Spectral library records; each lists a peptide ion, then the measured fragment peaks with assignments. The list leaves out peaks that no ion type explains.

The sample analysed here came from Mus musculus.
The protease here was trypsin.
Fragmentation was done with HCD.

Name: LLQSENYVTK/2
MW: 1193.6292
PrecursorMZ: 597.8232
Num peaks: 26
84.045 17 imm. E-H2O
84.081 26 imm. K-NH3
86.097 97 imm. L/I
101.071 29 imm. Q
102.055 11 imm. E
129.102 48 y_1-H2O
130.087 18 y_1-NH3
136.076 47 imm. Y
147.113 33 y_1
173.128 22 VT-CO internal
199.180 100 a_2
201.123 14 VT internal
216.098 7 QS internal
227.175 35 b_2
242.150 14 LQ internal
248.160 22 y_2
278.114 6 NY internal
347.230 11 y_3
475.731 28 y_8-H2O^2+
494.188 8 SENY internal
510.291 6 y_4
624.331 7 y_5
753.372 6 y_6
840.409 38 y_7
951.439 16 y_8-NH3
968.466 20 y_8
Match probability: 99%

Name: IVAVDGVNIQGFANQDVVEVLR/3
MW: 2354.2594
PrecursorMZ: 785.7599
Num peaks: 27
171.112 19 VA internal
175.119 53 y_1
185.165 100 a_2
200.139 21 NI-CO internal
213.160 81 b_2
228.134 19 NI internal
284.196 70 b_3
288.203 39 y_2
371.192 30 VDGV internal
387.270 26 y_3
442.230 33 QDVV internal
516.316 52 y_4
555.308 20 b_6
615.383 81 y_5
714.456 62 y_6
768.433 50 b_8
829.477 100 y_7
957.539 45 y_8
1054.533 18 y_9-NH3
1066.568 20 b_11
1071.579 90 y_9
1125.577 26 y_10-NH3
1142.620 70 y_10
1289.671 20 y_11
1329.656 19 y_12-NH3
1346.699 83 y_12
1474.746 28 y_13
Match probability: 99%